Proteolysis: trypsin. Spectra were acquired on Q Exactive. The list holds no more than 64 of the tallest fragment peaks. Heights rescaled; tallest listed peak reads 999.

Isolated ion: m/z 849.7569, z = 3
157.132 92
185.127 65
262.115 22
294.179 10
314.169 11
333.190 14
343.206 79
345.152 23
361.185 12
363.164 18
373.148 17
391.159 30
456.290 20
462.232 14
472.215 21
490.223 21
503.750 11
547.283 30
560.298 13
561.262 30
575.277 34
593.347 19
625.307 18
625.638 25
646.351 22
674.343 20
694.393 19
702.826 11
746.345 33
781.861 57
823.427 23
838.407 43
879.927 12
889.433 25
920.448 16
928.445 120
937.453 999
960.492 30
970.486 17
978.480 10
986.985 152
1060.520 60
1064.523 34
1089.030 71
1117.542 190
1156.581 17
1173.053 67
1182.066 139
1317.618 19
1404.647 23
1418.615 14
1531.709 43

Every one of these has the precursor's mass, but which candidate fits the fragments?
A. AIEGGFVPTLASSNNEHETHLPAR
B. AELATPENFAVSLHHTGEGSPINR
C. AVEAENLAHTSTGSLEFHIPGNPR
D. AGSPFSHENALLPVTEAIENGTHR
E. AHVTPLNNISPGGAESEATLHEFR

It's A: AIEGGFVPTLASSNNEHETHLPAR.

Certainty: near certain, 99%
Peak identities: a2 = 157.132 | b2 = 185.127 | int(GGF) = 262.115 | b3 = 314.169 | y3 = 343.206 | int(GGFV) = 361.185 | int(EGGF) = 391.159 | y4 = 456.290 | a6 = 547.283 | b6 = 575.277 | y5 = 593.347 | a7 = 646.351 | b7 = 674.343 | y6 = 694.393 | y12^2 = 702.826 | y13^2 = 746.345 | y14^2 = 781.861 | y7 = 823.427 | y15^2 = 838.407 | y16-H2O^2 = 879.927 | y17-H2O^2 = 928.445 | y17^2 = 937.453 | y8 = 960.492 | y18-NH3^2 = 978.480 | y18^2 = 986.985 | y19^2 = 1060.520 | y20^2 = 1089.030 | y21^2 = 1117.542 | y22-H2O^2 = 1173.053 | y22^2 = 1182.066 | y11 = 1317.618 | y12 = 1404.647